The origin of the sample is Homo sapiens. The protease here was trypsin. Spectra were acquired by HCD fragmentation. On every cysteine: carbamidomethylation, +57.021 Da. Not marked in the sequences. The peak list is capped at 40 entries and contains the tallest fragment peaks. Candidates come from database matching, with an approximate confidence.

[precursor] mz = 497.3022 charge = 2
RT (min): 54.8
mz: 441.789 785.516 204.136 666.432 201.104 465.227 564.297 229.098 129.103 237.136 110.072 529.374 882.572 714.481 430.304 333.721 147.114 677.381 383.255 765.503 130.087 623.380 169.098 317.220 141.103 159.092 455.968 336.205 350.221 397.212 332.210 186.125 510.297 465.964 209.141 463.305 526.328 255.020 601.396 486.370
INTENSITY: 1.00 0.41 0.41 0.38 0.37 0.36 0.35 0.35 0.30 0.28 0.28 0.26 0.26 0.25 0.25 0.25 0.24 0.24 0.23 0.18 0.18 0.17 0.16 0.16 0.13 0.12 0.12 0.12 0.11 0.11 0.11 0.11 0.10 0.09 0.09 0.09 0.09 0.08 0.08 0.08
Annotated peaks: {"H immonium": 110.07, "y1-H2O": 129.10, "y1-NH3": 130.09, "y1": 147.11, "W immonium": 159.09, "y2-H2O": 186.13, "a1": 201.10, "y2": 204.14, "internal-VH-CO": 209.14, "b1": 229.10, "internal-VH": 237.14, "y3": 317.22, "y6^2": 333.72, "internal-VHV": 336.21, "internal-HVL": 350.22, "y7^2": 383.26, "y4": 430.30, "internal-HVLI": 463.31, "b3": 465.23, "y5": 529.37, "b4": 564.30, "y6": 666.43, "b5": 677.38, "y7": 765.50}
Proposed peptides: {"[Acetyl]-WVHVLIGK": "99%"}
Formula: C49H76N12O10
Theoretical neutral mass: 992.5807 Da
Share of listed intensity explained: 64%
Backbone bonds with an ion: 7 of 7
From protein: N-acylethanolamine-hydrolyzing acid amidase (NAAA, Q02083)
Order not shown by the fragments: none